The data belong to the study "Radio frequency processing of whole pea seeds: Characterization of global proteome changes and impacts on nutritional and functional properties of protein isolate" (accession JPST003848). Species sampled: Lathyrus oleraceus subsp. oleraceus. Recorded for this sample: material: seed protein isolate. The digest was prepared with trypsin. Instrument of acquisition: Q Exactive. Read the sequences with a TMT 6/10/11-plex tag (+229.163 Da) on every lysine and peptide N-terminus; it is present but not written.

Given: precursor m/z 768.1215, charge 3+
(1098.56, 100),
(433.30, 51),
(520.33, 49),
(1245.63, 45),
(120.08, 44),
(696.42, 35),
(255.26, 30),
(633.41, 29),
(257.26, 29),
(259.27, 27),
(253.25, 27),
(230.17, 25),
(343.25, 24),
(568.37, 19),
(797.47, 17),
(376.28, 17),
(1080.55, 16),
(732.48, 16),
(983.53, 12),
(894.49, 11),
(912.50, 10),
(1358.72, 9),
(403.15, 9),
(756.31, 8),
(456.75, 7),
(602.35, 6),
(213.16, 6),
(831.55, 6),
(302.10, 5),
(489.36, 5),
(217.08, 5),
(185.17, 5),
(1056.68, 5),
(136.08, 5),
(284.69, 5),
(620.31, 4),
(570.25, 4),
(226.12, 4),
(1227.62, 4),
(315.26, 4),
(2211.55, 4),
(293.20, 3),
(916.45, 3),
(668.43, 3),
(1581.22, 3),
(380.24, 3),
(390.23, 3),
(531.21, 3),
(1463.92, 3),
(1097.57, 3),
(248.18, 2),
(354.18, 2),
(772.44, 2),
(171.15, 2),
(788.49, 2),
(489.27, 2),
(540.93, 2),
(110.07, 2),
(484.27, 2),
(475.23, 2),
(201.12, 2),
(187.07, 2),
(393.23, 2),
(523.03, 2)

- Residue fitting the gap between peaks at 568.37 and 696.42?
  Observed difference: 128.05. Matching residue: glutamine (Q). Residue mass: 128.06.

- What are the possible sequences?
  LPQQTDADFILVVLSGK
Chance of being right: 99%

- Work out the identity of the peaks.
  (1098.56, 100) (b8),
(433.30, 51) (y2),
(520.33, 49) (y3),
(1245.63, 45) (b9),
(120.08, 44) (imm F),
(696.42, 35) (b4),
(255.26, 30) (?),
(633.41, 29) (y4),
(257.26, 29) (?),
(259.27, 27) (?),
(253.25, 27) (?),
(230.17, 25) (cleaved tag),
(343.25, 24) (b1),
(568.37, 19) (b3),
(797.47, 17) (b5),
(376.28, 17) (y1),
(1080.55, 16) (b8-H2O),
(732.48, 16) (y5),
(983.53, 12) (b7),
(894.49, 11) (b6-H2O),
(912.50, 10) (b6),
(1358.72, 9) (b10),
(403.15, 9) (int TDAD),
(756.31, 8) (?),
(456.75, 7) (?),
(602.35, 6) (?),
(213.16, 6) (int LV),
(831.55, 6) (y6),
(302.10, 5) (int DAD),
(489.36, 5) (?),
(217.08, 5) (int TD),
(185.17, 5) (int LV-CO),
(1056.68, 5) (?),
(136.08, 5) (?),
(284.69, 5) (?),
(620.31, 4) (?),
(570.25, 4) (int PQQTD),
(226.12, 4) (int PQ),
(1227.62, 4) (b9-H2O),
(315.26, 4) (a1),
(2211.55, 4) (?),
(293.20, 3) (?),
(916.45, 3) (?),
(668.43, 3) (a4),
(1581.22, 3) (?),
(380.24, 3) (?),
(390.23, 3) (?),
(531.21, 3) (?),
(1463.92, 3) (?),
(1097.57, 3) (?),
(248.18, 2) (?),
(354.18, 2) (int PQQ),
(772.44, 2) (?),
(171.15, 2) (?),
(788.49, 2) (?),
(489.27, 2) (int DFIL),
(540.93, 2) (?),
(110.07, 2) (?),
(484.27, 2) (?),
(475.23, 2) (?),
(201.12, 2) (int LS),
(187.07, 2) (int DA),
(393.23, 2) (?),
(523.03, 2) (?)